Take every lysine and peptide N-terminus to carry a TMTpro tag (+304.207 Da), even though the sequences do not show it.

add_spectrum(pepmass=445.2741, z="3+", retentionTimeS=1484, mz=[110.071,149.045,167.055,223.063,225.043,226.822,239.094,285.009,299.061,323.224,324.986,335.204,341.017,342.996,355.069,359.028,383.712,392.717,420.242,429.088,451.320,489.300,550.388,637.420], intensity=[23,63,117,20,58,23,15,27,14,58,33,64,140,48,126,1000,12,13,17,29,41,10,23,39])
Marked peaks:
y_1: 451.320
y_2: 550.388
y_3: 637.420
b_2: 489.300
b_5++: 392.717
b_5-H2O++: 383.712
imm H: 110.071
Rank 1: PSAHSVK (confidence 0.90)
Calculated mass: 1332.8011 Da | Backbone bonds with an ion: 4 of 6 | Precursor neutral mass: 1332.800 Da | Order taken from the database: P1-S2, A3-H4

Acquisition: The protease here was trypsin. These spectra were measured on Orbitrap Fusion Lumos.